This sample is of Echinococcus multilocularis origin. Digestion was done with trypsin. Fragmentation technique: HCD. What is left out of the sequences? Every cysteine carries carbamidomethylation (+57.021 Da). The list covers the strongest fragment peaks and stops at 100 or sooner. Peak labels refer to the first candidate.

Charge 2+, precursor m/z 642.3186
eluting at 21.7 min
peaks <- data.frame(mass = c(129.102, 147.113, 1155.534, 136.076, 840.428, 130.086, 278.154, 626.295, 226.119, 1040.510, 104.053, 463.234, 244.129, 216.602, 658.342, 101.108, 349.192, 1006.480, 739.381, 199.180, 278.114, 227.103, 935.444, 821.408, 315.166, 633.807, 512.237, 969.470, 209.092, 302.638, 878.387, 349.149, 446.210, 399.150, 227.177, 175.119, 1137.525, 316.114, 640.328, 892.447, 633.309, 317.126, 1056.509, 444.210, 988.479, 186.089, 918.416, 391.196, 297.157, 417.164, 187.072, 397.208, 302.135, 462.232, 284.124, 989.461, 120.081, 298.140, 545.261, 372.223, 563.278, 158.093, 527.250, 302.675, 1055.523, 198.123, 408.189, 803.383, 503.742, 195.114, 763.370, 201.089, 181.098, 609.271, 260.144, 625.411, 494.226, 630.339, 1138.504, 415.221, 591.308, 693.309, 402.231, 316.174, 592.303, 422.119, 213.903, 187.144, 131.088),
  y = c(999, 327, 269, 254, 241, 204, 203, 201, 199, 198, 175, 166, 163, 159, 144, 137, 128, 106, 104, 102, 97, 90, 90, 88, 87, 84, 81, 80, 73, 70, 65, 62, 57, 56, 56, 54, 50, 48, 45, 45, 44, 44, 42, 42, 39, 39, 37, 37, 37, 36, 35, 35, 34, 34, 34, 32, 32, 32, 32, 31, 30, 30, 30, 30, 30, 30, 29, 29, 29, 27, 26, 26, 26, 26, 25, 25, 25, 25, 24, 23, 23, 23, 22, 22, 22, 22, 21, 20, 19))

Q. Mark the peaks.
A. y1 +K at 147.113 | y2 +M at 278.154 | y3 +A at 349.192 | y4 +N at 463.234 | y5 +Y at 626.295 | y6 +L at 739.381 | y7 +T at 840.428 | y8 +E at 969.470 | y9 +A at 1040.510 | y10 +D at 1155.534 | b2 +KD at 244.129 | b3 +A at 315.166 | b4 +E at 444.210 | b5 +T at 545.261 | b6 +L at 658.342 | b7 +Y at 821.408 | b8 +N at 935.444 | b9 +A at 1006.480 | b9 2+ at 503.742 | b10 +M at 1137.525 | y1-H2O at 129.102 | y1-NH3 at 130.086 | y2-H2O at 260.144 | y4-NH3 at 446.210 | y5-NH3 at 609.271 | y10-NH3 at 1138.504 | b2-H2O at 226.119 | b2-NH3 at 227.103 | b3-H2O at 297.157 | b3-NH3 at 298.140 | b5-H2O at 527.250 | b6-H2O at 640.328 | b8-NH3 at 918.416 | b9-H2O at 988.479 | b9-NH3 at 989.461 | a1 at 101.108 | prec-H2O 2+ at 633.309 | prec-NH3 2+ at 633.807 | int NA-CO at 158.093 | int NA at 186.089 | int DA at 187.072 | int AE at 201.089 | int YN at 278.114 | int AET-H2O at 284.124 | int AET at 302.135 | int DAE at 316.114 | int NAM at 317.126 | int YNA at 349.149 | int LYN at 391.196 | int AETL at 415.221 | int DAET at 417.164 | int LYNA at 462.232 | immonium M at 104.053 | immonium Y at 136.076 | y1-NH3 isotope at 131.088

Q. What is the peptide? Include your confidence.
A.
#1 KDAETLYNAMK, probability 0.99

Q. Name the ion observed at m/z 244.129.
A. m/z 244.129, ion b2, the first 2 residues (KD), charge 1+.

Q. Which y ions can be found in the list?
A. y1, y2, y3, y4, y5, y6, y7, y8, y9 and y10.